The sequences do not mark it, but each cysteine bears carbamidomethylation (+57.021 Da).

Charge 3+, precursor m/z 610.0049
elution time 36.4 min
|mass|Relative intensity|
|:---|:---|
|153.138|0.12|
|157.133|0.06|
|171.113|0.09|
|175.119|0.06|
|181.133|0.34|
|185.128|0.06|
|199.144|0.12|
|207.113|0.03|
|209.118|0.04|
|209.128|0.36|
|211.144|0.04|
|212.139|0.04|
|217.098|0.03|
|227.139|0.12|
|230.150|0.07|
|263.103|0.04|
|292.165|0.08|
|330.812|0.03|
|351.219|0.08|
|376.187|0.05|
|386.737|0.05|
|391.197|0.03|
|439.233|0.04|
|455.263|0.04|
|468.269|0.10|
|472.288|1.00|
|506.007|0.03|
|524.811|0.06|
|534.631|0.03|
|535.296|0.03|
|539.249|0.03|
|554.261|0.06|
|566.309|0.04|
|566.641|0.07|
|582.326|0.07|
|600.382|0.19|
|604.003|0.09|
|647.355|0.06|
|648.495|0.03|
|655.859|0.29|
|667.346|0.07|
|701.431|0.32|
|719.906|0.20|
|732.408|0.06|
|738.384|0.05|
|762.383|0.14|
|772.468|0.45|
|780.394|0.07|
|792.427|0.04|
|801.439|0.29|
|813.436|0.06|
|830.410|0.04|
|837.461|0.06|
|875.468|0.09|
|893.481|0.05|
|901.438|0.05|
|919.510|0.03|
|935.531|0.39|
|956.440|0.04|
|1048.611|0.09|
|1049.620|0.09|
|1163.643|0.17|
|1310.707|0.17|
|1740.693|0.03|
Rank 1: [+42.0106]-LAYKFDIYATKPLSR
Chance of being right: 85%
Could also be: another sequence or form (15%)
PTMs: acetylation on the N-terminus | Calculated mass: 1826.9931 Da | Share of listed intensity explained: 80% | Backbone bonds with an ion: 11 of 14 | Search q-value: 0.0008 | Protein: Peptidase family M4, thermolysin (Fjoh_0886, A5FLJ5) | Protein positions: 189-203
Ions assigned: 472.288 (y4) | 772.468 (y7) | 935.531 (y8) | 209.128 (b2-18) | 701.431 (y6) | 655.859 (y11^2) | 801.439 (y13^2) | 719.906 (y12^2) | 600.382 (y5) | 1310.707 (y11) | 1163.643 (y10) | 762.383 (b6-18) | 199.144 (a2) | 227.139 (b2) | 468.269 (y8^2) | 604.003 (prec-18^3) | 1049.620 (y9 isotope) | 1048.611 (y9) | 875.468 (b7-18) | 351.219 (y6^2) | 292.165 (internal-YK) | 230.150 (internal-TK) | 582.326 (y10^2) | 780.394 (b6) | 175.119 (y1) | 524.811 (y9^2) | 647.355 (b5-18) | 554.261 (internal-YKFD) | 376.187 (internal-FDI) | 386.737 (y7^2) | 893.481 (b7) | 792.427 (y13-18^2) | 455.263 (y4-17) | 211.144 (internal-PL) | 212.139 (internal-TK-18) | 439.233 (internal-YKF) | 263.103 (internal-FD) | 539.249 (internal-FDIY) | 534.631 (y13^3) | 391.197 (internal-KFD)

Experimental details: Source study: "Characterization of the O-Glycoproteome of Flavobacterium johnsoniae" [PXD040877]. Taxon: Flavobacterium johnsoniae UW101. Experimental condition: strain: UW101; extract: SDS-PAGE gel bands, trypsin digest. Protease: trypsin. The measurements were made on Orbitrap Fusion Lumos.